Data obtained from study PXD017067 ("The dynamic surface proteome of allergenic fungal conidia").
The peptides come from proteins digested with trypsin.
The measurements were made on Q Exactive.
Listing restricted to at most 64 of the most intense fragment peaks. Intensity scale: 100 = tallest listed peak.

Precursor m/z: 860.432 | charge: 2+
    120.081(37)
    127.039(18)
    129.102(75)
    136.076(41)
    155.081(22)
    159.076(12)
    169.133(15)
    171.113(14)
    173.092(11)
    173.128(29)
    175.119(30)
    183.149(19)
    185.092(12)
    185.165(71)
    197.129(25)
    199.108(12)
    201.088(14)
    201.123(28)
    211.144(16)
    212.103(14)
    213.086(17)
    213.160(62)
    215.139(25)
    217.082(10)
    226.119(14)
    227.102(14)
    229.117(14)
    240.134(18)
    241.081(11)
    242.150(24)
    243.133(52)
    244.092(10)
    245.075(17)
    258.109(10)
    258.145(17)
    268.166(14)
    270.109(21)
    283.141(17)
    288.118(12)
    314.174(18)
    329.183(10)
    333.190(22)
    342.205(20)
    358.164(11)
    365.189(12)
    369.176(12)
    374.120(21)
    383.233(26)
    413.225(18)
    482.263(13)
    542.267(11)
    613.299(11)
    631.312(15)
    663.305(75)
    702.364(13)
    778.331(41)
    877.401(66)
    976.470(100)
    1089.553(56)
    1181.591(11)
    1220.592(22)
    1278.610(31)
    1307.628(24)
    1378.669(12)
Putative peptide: VLEASMIVVDNSEASR 0.99
Formula: C71H122N20O27S; Theoretical neutral mass: 1718.8509 Da; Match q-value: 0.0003; Neutral mass: 1718.849 Da; Residues whose order the peaks leave open: V1-L2, N11-E13, A14-S15
Ions assigned:
mz,ion
159.076,internal AS
173.092,internal EA-CO
175.119,y1+
185.165,a2+
201.088,internal EA
213.160,b2+
215.139,internal LE-CO
217.082,internal SE
243.133,internal LE
270.109,internal EAS-H2O
288.118,internal EAS
314.174,internal LEA
333.190,y3+
342.205,b3+
482.263,b5-H2O+
613.299,b6-H2O+
631.312,b6+
663.305,y6+
778.331,y7+
877.401,y8+
976.470,y9+
1089.553,y10+
1220.592,y11+
1307.628,y12+
1378.669,y13+